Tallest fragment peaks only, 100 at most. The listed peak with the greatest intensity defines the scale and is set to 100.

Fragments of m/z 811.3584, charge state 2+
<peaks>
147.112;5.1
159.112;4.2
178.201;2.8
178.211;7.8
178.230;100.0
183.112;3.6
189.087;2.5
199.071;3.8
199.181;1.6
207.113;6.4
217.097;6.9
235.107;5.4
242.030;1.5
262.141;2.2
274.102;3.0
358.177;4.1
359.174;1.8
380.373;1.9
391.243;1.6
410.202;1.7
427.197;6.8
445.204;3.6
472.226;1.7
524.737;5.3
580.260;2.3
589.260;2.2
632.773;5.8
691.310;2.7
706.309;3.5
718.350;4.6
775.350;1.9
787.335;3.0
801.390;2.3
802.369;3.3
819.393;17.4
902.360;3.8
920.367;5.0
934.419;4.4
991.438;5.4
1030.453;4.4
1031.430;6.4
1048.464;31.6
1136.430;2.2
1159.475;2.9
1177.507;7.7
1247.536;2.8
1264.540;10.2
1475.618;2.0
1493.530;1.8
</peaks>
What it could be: {"(pyro)-QVFSEGGDTGNREDK": "secure, 99%"}
Formula: C66H100N20O28 | Theoretical neutral mass: 1620.7016 Da | Backbone bonds with an ion: 10 of 14 | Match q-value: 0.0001 | Neutral mass: 1620.702 Da | Order taken from the database: Q1-V2, G10-E13
Matched peaks: 147.112 y1, 183.112 a2, 207.113 int FS-CO, 217.097 int FS-H2O, 235.107 int FS, 262.141 y2, 274.102 int SEG, 358.177 b3, 410.202 y7(2+), 427.197 b4-H2O, 445.204 b4, 524.737 y10(2+), 580.260 y11-H2O(2+), 589.260 y11(2+), 632.773 y12(2+), 706.309 y13(2+), 718.350 y6, 801.390 y7-H2O, 802.369 y7-NH3, 819.393 y7, 934.419 y8, 991.438 y9, 1030.453 y10-H2O, 1031.430 y10-NH3, 1048.464 y10, 1159.475 y11-H2O, 1177.507 y11, 1247.536 y12-NH3, 1264.540 y12, 1475.618 b14

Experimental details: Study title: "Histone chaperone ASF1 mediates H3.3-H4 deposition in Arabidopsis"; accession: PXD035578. Derived from Arabidopsis thaliana. The study asks whether the Arabidopsis histone chaperone ASF1 works with the HIRA (H3.3) or CAF-1 (H3.1) deposition pathway. Immunoprecipitation-mass spectrometry of tagged ASF1A and ASF1B from inflorescences identified interacting proteins, alongside genetic, chromatin and transcriptomic analyses of asf1 mutants. Protease for the digest: trypsin. How were the ions fragmented? By HCD.